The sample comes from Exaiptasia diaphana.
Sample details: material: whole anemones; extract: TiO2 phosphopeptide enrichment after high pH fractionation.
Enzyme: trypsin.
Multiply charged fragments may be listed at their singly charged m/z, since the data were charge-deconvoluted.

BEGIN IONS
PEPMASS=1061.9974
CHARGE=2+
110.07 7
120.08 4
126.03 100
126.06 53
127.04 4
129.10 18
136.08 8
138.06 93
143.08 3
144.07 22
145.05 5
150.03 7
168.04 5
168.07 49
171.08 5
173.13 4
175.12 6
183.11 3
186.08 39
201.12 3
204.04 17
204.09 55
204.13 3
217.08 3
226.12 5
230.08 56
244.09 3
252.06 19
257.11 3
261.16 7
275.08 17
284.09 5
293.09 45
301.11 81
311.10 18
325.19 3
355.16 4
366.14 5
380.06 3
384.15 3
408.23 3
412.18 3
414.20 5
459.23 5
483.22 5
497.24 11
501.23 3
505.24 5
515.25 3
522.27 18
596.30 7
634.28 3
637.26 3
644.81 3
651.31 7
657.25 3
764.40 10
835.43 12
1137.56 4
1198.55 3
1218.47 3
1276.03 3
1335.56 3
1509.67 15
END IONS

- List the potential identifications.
  NDAITVEQDSSQALENFNK
Confidence in the match: 0.99
Alternative assignments: n/a

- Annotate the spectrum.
  261.16 y2 +NK, 408.23 y3 +F, 522.27 y4 +N, 651.31 y5 +E, 764.40 y6 +L, 835.43 y7 +A, 1137.56 y10 +SSQ, 230.08 b2 +ND, 301.11 b3 +A, 414.20 b4 +I, 515.25 b5 +T, 129.10 y1-H2O, 505.24 y4-NH3, 634.28 y5-NH3, 284.09 b3-NH3, 497.24 b5-H2O, 596.30 b6-H2O, 120.08 imm. F

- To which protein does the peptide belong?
  Uncharacterized protein (A0A913YIA6), residues 192 to 210.